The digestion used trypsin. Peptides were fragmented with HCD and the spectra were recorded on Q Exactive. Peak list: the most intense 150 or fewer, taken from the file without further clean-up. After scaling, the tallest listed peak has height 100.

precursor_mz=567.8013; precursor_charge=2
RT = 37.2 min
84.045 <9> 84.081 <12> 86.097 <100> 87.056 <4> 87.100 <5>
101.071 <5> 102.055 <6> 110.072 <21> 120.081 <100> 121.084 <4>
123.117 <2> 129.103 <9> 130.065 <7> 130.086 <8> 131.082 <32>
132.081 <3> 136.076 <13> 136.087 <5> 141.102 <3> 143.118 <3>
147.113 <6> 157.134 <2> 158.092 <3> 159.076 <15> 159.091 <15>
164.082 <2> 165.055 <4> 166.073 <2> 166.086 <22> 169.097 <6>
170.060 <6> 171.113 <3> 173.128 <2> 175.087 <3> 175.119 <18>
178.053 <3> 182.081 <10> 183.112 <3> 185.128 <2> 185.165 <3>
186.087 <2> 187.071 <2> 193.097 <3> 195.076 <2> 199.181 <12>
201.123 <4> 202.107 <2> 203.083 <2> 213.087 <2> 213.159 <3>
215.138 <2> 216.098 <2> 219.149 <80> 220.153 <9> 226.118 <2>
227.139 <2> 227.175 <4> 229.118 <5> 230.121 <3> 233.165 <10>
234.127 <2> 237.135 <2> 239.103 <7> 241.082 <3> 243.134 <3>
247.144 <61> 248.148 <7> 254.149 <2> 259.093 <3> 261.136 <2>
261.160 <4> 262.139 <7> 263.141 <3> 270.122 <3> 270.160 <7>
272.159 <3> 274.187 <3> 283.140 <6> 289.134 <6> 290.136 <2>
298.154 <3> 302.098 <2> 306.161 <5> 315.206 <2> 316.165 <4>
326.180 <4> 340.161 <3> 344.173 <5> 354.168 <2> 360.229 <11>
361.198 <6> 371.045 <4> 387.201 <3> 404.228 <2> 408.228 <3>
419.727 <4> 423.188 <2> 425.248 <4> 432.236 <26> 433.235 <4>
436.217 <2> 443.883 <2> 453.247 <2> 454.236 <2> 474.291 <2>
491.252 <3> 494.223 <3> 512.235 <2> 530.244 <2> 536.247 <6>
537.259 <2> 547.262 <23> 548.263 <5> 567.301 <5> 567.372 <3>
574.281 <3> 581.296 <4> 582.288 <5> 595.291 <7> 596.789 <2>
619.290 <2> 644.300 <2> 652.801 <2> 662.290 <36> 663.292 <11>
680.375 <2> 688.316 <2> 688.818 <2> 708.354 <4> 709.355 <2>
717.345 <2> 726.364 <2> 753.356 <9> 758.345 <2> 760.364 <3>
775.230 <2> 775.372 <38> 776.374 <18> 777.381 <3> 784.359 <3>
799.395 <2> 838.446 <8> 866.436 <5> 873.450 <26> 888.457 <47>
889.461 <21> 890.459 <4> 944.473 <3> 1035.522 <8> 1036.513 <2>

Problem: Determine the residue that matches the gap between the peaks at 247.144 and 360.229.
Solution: The gap comes to 113.085. The residue that fits is leucine or isoleucine (L/I), residue mass 113.084.

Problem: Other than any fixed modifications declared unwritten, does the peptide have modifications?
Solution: No.

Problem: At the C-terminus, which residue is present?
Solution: R, arginine.

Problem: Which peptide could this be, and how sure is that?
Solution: VFLIDDAWR
Confidence: 99%

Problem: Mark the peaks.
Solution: 120.081 [immonium F], 86.097 [immonium L/I], 219.149 [a2], 247.144 [b2], 888.457 [y7], 775.372 [y6], 662.290 [y5], 432.236 [y3], 547.262 [y4], 889.461 [y7 isotope], 175.119 [y1], 776.374 [y6 isotope], 159.076 [int DA-CO], 159.091 [immonium W], 199.181 [int LI-CO], 663.292 [y5 isotope], 360.229 [b3], 233.165 [int FL-CO], 220.153 [a2 isotope], 1035.522 [y8], 248.148 [b2 isotope], 361.198 [y2], 87.100 [immonium L/I isotope], 344.173 [y2-NH3], 229.118 [int ID], 548.263 [y4 isotope], 121.084 [immonium F isotope], 201.123 [int ID-CO], 227.175 [int LI], 261.160 [int FL], 433.235 [y3 isotope], 890.459 [y7 2nd isotope], 777.381 [y6 2nd isotope], 158.092 [y1-NH3], 758.345 [y6-NH3], 187.071 [int DA], 302.098 [int DDA], 436.217 [y7-NH3^2+]

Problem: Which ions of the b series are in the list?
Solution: b2 and b3.